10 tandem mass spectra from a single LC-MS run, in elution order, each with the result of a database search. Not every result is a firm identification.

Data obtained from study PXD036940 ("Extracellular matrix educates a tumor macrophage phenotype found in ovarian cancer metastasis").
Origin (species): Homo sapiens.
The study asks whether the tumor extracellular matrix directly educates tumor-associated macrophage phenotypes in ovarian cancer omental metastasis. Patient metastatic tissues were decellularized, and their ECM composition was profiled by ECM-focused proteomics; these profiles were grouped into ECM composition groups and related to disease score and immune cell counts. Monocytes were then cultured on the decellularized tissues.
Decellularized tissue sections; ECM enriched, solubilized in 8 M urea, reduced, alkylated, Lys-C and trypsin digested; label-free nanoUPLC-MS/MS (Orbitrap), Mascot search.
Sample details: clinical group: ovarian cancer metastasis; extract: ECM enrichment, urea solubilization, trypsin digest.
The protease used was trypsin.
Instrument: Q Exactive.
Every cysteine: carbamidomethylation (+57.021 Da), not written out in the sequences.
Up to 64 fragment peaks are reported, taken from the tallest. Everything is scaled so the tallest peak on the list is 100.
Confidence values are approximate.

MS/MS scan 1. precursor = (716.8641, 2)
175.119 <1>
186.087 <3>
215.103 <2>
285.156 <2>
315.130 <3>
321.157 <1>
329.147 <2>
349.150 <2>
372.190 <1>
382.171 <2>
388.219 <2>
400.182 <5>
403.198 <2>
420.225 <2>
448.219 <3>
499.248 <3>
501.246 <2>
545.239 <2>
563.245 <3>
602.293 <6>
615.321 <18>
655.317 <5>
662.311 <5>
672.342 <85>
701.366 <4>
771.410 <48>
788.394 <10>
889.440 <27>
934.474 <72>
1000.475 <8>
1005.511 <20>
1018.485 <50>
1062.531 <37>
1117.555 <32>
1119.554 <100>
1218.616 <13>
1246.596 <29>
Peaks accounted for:
* 175.12 = y1
* 186.09 = internal-GGA
* 215.10 = b2
* 285.16 = internal-VGGA
* 329.15 = internal-DVGG
* 349.15 = internal-GGAY
* 499.25 = b6
* 501.25 = y4-NH3
* 615.32 = y5
* 655.32 = y6-NH3
* 662.31 = b7
* 672.34 = y6
* 771.41 = y7
* 934.47 = y8
* 1005.51 = y9
* 1062.53 = y10
* 1119.55 = y11
* 1218.62 = y12
Leading candidate: VDVGGAYVGPTQNR (near certain, 99%)
Mods: none

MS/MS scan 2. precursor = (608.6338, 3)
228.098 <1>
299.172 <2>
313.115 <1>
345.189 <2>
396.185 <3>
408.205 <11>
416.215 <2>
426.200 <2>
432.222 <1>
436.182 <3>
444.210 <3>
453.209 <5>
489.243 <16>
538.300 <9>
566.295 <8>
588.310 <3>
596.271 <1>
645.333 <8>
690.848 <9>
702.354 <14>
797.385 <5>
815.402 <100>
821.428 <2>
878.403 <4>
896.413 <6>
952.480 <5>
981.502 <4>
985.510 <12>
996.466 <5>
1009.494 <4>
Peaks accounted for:
* 228.10 = internal-P(ox)GG
* 299.17 = internal-QGI
* 313.12 = b4-H2O
* 345.19 = y3
* 408.21 = y9++
* 416.22 = a5
* 426.20 = b5-H2O
* 432.22 = y4
* 444.21 = b5
* 453.21 = internal-P(ox)GPQG
* 489.24 = y5
* 566.30 = internal-P(ox)GPQGI
* 588.31 = y6
* 596.27 = b7-H2O
* 645.33 = y7
* 690.85 = y15++
* 702.35 = y8
* 797.39 = y9-H2O
* 815.40 = y9
* 878.40 = b10-H2O
* 896.41 = b10
* 981.50 = a11
* 985.51 = y11
* 1009.49 = b11
Leading candidate: GDTGLP(ox)GPQGIP(ox)GGVGSP(ox)GR (likely, 70%)

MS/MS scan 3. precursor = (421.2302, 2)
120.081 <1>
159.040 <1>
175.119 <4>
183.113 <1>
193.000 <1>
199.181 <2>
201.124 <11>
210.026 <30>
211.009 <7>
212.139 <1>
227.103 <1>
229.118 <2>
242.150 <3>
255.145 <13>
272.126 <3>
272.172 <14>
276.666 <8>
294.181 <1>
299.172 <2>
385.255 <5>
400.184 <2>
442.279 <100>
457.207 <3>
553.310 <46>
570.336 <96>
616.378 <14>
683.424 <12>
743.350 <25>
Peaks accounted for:
* 159.04 = b1
* 175.12 = y1
* 242.15 = internal-IQ
* 255.15 = y2-NH3
* 272.13 = b2
* 272.17 = y2
* 299.17 = internal-IQG
* 385.26 = y3
* 400.18 = b3
* 442.28 = y4
* 457.21 = b4
* 553.31 = y5-NH3
* 570.34 = y5
* 683.42 = y6
Leading candidate: (carb)-DIQGLPR (very likely, 90%)
Mods: carbamylation on the N-terminus

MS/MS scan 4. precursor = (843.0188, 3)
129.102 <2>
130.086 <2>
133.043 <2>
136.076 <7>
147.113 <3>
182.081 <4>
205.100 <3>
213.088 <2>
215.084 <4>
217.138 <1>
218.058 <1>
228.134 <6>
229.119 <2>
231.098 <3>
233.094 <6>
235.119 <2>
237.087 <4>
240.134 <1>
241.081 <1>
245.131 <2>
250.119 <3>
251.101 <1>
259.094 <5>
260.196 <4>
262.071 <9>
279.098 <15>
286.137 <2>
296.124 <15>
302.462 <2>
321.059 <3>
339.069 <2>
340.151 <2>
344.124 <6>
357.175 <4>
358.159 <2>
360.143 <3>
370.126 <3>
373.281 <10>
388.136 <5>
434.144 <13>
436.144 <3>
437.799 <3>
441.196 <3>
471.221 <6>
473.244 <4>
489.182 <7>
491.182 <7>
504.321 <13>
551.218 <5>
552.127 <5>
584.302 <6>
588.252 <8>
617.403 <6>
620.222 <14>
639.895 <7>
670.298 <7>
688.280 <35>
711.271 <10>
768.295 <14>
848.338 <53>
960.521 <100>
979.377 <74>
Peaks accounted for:
* 133.04 = imm(C(cam))
* 136.08 = imm(Y)
* 182.08 = y1
* 205.10 = a2
* 215.08 = b2-H2O
* 228.13 = internal-VAG
* 233.09 = b2
* 279.10 = y2-NH3
* 296.12 = y2
* 340.15 = internal-EEV-H2O
* 344.12 = b3-H2O
* 358.16 = internal-EEV
* 360.14 = internal-TEE
* 370.13 = internal-EEE-H2O
* 388.14 = internal-EEE
* 473.24 = internal-VEML
* 489.18 = internal-TEEE
* 491.18 = b4
* 620.22 = b5
* 848.34 = b7
* 979.38 = b8
Leading candidate: MTEEEVEMLVAGHEDSNGCINY (very likely, 90%)
Mods: only the fixed ones

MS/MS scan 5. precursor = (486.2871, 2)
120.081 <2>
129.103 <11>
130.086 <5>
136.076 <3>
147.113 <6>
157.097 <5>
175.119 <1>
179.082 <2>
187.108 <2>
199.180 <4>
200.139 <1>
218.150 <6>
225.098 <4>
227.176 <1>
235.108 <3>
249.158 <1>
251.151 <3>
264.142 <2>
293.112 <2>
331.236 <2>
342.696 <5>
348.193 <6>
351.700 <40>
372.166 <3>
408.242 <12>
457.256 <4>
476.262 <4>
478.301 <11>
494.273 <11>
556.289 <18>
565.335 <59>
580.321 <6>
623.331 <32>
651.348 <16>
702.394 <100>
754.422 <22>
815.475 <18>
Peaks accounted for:
* 120.08 = imm(F)
* 129.10 = a1
* 130.09 = y1-NH3
* 147.11 = y1
* 157.10 = b1
* 200.14 = y2-H2O
* 218.15 = y2
* 225.10 = internal-HS
* 235.11 = internal-SF
* 251.15 = internal-LH
* 331.24 = y3
* 342.70 = y6-H2O++
* 348.19 = internal-SFL
* 351.70 = y6++
* 372.17 = internal-HSF
* 408.24 = y7++
* 476.26 = b4-H2O
* 478.30 = y4
* 494.27 = b4
* 565.34 = y5
* 623.33 = b5-H2O
* 702.39 = y6
* 754.42 = b6
* 815.48 = y7
Leading candidate: (carb)-LLHSFLAK (very likely, 90%)
Mods: carbamylation on the N-terminus

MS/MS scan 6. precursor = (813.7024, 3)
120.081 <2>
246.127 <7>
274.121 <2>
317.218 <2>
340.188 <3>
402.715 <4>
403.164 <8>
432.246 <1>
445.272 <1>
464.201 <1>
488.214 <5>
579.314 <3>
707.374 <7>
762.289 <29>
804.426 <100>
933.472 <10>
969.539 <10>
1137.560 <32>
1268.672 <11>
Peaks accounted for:
* 120.08 = imm(F)
* 246.13 = a2
* 274.12 = b2
* 317.22 = y3
* 340.19 = internal-PLE
* 402.72 = y8++
* 403.16 = b3
* 432.25 = y4
* 488.21 = internal-PGAFD
* 579.31 = y5
* 707.37 = y7
* 762.29 = b7
* 804.43 = y8
* 933.47 = y9
* 1137.56 = y11
Leading candidate: CIEMGGNPLENSGFEPGAFDGLK (very likely, 90%)
Mods: only the fixed ones

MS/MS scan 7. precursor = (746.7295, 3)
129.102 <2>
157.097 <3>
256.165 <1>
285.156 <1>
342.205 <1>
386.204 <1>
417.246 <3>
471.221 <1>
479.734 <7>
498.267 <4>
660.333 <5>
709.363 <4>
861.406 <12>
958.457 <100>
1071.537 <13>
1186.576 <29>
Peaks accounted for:
* 129.10 = a1
* 157.10 = b1
* 256.17 = b2
* 285.16 = internal-VGQ
* 342.21 = internal-LLD
* 417.25 = y4
* 471.22 = y10-NH3++
* 479.73 = y10++
* 498.27 = b5
* 660.33 = y7
* 709.36 = b8-H2O
* 861.41 = y9
* 958.46 = y10
* 1071.54 = y11
* 1186.58 = y12
Leading candidate: (carb)-LVGQGASAVLLDLPNSGGEAQAK (toss-up, 40%)

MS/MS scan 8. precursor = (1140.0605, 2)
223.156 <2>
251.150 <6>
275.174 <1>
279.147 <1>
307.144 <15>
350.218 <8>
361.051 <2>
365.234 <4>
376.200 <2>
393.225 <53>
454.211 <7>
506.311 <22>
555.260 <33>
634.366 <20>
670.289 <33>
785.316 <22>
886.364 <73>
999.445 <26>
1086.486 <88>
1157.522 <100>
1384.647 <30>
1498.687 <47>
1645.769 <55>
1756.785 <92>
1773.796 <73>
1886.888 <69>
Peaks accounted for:
* 223.16 = internal-IH-CO
* 251.15 = internal-IH
* 307.14 = y2
* 365.23 = a3
* 393.23 = b3
* 454.21 = y3
* 506.31 = b4
* 555.26 = y4
* 634.37 = b5
* 670.29 = y5
* 785.32 = y6
* 886.36 = y7
* 999.45 = y8
* 1086.49 = y9
* 1157.52 = y10
* 1384.65 = y12
* 1498.69 = y13
* 1645.77 = y14
* 1756.79 = y15-NH3
* 1773.80 = y15
* 1886.89 = y16
Leading candidate: (carb)-VIHLQFNNIASITDDTFCK (very likely, 85%)
Mods: carbamylation on the N-terminus

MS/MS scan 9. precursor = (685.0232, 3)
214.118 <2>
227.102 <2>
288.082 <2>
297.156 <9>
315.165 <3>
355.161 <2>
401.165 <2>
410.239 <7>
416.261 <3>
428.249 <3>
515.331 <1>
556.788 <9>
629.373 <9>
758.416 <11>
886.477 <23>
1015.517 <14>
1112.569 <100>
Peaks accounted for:
* 214.12 = b2
* 227.10 = internal-PE
* 288.08 = internal-DGD
* 297.16 = b3-H2O
* 315.17 = b3
* 355.16 = internal-PEQ
* 401.17 = internal-LDGD
* 410.24 = b4-H2O
* 416.26 = y3
* 428.25 = b4
* 515.33 = y4
* 556.79 = y9++
* 629.37 = y5
* 758.42 = y6
* 886.48 = y7
* 1015.52 = y8
* 1112.57 = y9
Leading candidate: (carb)-GLTLLDGDLPEQENVLQR (very likely, 85%)
Mods: carbamylation on the N-terminus

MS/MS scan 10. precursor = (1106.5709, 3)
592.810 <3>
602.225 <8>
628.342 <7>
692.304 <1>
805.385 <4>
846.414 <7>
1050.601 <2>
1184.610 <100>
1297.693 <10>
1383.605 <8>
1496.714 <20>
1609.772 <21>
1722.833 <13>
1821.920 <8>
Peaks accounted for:
* 592.81 = y10++
* 602.23 = b6
* 628.34 = y5
* 692.30 = b14++
* 805.39 = b16++
* 846.41 = y7
* 1184.61 = y10
* 1297.69 = y11
* 1383.61 = b14
* 1609.77 = b16
* 1821.92 = b18
Leading candidate: CTATN(-nh3)AAGTTQSHVLLLVQALPQISMPQEVR (long shot, 30%)